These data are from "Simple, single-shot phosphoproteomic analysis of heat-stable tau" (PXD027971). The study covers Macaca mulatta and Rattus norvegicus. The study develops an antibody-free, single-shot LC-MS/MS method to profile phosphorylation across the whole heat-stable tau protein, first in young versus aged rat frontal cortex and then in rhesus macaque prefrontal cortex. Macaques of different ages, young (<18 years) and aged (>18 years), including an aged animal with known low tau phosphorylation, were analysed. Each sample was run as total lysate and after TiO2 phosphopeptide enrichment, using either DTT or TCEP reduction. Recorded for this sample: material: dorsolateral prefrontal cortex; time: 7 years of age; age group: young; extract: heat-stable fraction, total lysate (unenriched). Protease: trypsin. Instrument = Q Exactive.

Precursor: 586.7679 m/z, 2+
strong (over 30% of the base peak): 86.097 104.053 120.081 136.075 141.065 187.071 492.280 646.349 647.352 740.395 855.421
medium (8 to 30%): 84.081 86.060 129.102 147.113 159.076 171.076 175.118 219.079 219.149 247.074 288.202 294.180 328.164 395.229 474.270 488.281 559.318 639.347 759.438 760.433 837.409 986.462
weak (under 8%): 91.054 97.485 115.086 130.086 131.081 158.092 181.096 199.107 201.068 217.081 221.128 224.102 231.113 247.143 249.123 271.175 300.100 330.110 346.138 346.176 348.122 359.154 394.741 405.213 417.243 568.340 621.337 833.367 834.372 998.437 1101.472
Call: ADMN[Deamidated]TFPTFK
Confidence in the match: 0.99
Modified residues: deamidation on N4
Theoretical neutral mass: 1171.5220 Da
Mass error: -0.6 ppm
Explained intensity: 55%
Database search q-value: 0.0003
Precursor neutral mass: 1171.521 Da
Order taken from the database: A1-D2
Explained peaks:
imm K-NH3 84.081
imm M 104.053
imm F 120.081
y1-H2O 129.102
y1-NH3 130.086
y1 147.113
a2 159.076
PT-H2O internal 181.096
b2 187.071
PT internal 199.107
N[Deamidated]T internal 217.081
DM-CO internal 219.079
TF-CO internal 221.128
TF-H2O internal 231.113
DM internal 247.074
TF internal 249.123
y2 294.180
b3-H2O 300.100
TFP-H2O internal 328.164
MN[Deamidated]T-H2O internal 330.110
TFP internal 346.176
MN[Deamidated]T internal 348.122
y3 395.229
y4-H2O 474.270
y4 492.280
y5-H2O 621.337
y5 639.347
y6 740.395
y7-H2O 837.409
y7 855.421
y8 986.462